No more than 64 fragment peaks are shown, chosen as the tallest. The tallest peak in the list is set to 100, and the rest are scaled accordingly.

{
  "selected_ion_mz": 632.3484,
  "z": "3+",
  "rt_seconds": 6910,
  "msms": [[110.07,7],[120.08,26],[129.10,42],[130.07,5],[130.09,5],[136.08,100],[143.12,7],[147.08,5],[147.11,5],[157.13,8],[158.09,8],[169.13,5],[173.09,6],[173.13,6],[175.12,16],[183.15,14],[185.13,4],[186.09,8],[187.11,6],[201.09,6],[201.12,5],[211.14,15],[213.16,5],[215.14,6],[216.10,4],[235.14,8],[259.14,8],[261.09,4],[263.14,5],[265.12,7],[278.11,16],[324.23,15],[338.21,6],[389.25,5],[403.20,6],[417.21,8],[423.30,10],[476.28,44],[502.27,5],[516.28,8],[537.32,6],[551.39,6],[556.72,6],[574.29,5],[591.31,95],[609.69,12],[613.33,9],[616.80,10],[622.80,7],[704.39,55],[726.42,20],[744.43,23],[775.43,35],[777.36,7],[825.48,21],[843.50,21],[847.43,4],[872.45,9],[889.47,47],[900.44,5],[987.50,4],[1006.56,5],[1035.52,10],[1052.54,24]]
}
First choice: EYKPLIVYNAIDSLTR
Confidence: very high, 99%
Matched intensity: 75% | Observed mass: 1894.023 Da
Interpreted peaks:
  175.12 y1
  389.25 y3
  476.28 y4
  591.31 y5
  704.39 y6
  775.43 y7
  889.47 y8
  1052.54 y9
  744.43 b6
  843.50 b7
  1006.56 b8
  158.09 y1-NH3
  259.14 y2-NH3
  574.29 y5-NH3
  872.45 y8-NH3
  1035.52 y9-NH3
  403.20 b3-H2O
  613.33 b5-H2O
  726.42 b6-H2O
  825.48 b7-H2O
  265.12 a2
  157.13 AI-CO internal
  173.13 SL-CO internal
  183.15 PL-CO internal
  185.13 AI internal
  186.09 NA internal
  201.12 SL internal
  211.14 PL internal
  213.16 IV internal
  215.14 LT internal
  235.14 VY-CO internal
  263.14 VY internal
  278.11 YN internal
  324.23 PLI internal
  423.30 PLIV internal
  136.08 imm. Y

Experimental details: Taxonomy: Bos taurus. The proteins had been digested by trypsin. The mass spectrometer used was Orbitrap Exploris 480, with HCD as the fragmentation method.